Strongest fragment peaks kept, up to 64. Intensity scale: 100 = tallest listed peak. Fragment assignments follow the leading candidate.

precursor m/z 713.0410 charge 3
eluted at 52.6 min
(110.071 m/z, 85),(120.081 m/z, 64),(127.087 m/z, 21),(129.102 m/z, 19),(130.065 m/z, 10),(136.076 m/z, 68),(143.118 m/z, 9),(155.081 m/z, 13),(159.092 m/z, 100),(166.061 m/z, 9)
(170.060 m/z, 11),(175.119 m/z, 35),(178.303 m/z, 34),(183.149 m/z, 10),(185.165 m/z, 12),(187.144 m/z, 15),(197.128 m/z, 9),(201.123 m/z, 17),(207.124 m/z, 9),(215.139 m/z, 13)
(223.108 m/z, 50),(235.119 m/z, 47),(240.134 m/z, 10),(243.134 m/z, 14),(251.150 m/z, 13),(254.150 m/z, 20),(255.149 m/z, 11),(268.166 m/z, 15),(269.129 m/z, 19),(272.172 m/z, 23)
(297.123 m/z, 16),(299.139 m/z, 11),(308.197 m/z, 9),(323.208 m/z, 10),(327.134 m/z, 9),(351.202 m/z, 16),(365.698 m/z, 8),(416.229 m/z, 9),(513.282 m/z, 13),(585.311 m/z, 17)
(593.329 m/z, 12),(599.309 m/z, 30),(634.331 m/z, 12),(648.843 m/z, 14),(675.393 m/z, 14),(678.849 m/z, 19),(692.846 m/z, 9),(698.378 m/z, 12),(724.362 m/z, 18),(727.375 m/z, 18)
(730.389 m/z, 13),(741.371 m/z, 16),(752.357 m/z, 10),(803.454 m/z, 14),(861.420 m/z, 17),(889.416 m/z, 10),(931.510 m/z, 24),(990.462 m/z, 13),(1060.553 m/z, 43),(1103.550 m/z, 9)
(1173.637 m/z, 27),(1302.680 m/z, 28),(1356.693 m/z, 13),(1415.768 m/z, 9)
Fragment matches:
mz,ion
175.12,y1 +R
272.17,y2 +P
675.39,y5 +FQK
803.45,y6 +Q
931.51,y7 +Q
1060.55,y8 +E
1173.64,y9 +L
1302.68,y10 +E
1415.77,y11 +I
255.15,y2-17
223.11,a2
120.08,immonium F
136.08,immonium Y
159.09,immonium W
Match: SYWLATIELEQQFQKPR (99%)
Modifications: none
Elemental formula: C99H149N25O28
Theoretical neutral mass: 2136.1004 Da
Backbone bonds with an ion: 9 of 16
Neutral mass: 2136.101 Da
Order not fixed by the main ion series: S1-T6, F13-K15

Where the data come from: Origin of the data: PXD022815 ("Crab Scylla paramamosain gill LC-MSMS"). Biological source: Scylla paramamosain. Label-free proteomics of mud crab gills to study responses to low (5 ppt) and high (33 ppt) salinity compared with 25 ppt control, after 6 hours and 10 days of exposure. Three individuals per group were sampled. The protein sample was treated with trypsin for digestion. The fragmentation method was HCD, and the measurements were made on Orbitrap Fusion Lumos.